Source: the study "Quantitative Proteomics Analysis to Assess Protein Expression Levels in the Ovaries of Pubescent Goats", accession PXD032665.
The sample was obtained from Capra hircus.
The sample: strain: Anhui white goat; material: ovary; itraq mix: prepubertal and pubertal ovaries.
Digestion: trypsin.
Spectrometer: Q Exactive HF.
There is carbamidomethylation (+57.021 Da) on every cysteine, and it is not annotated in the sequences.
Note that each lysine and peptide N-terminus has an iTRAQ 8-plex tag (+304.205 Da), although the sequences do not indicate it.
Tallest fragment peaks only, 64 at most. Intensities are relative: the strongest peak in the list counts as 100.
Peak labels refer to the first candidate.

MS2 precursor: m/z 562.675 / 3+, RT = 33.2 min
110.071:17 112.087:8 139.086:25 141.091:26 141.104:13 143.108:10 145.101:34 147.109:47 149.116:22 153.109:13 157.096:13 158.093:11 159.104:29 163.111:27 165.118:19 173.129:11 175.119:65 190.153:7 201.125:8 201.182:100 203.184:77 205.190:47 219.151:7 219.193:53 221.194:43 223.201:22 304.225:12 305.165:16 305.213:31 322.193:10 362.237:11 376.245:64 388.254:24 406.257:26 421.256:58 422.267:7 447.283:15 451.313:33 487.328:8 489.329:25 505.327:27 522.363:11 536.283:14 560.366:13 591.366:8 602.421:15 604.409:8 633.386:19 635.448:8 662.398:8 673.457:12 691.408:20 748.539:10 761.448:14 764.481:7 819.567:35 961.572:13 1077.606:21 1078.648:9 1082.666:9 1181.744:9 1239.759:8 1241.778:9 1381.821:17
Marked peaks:
175.119: y1 +R
322.193: y2 +F
421.256: y3 +V
536.283: y4 +D
406.257: b1 +T
505.327: b2 +V
604.409: b3 +V
633.386: b6²⁺ +NKD
158.093: y1-NH3
305.165: y2-NH3
487.328: b2-H2O
112.087: imm. R-NH3
305.213: cleaved tag
Peptide matches:
* TVVNKDVFR (confident)
Chemical formula: C62[13C]14H128N20[15N]2O20 | Calculated monoisotopic mass: 1685.0086 Da | Matched intensity: 21% | Cleavages seen: 7 of 8 | Measured neutral mass: 1685.003 Da | Stretches of unproven order: N4-K5